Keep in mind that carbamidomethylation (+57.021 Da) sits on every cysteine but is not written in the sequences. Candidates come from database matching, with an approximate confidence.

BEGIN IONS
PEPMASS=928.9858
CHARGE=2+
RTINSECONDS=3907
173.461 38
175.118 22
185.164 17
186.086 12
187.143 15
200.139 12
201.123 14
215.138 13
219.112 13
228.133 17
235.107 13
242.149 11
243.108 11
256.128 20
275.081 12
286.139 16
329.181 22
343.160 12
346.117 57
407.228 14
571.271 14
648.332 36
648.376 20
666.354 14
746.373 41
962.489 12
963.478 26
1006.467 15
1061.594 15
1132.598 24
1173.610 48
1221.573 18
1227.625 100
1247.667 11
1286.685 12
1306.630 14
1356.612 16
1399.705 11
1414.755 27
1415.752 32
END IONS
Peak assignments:
- 648.38: y5
- 1173.61: y10
- 1286.69: y11
- 1415.75: y12
- 286.14: b3
- 343.16: b4
- 571.27: b6
- 1306.63: b13
- 666.35: b7-H2O
- 963.48: b10-H2O
Candidate peptides: {"GDLGVEIPAEEVPYLQK": "good, 90%"}
Share of listed intensity explained: 24%; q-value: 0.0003; Observed mass: 1855.957 Da

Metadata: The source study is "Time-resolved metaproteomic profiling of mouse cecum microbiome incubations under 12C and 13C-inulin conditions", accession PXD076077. Proteolytic enzyme: trypsin. Instrument: Orbitrap Fusion, HCD.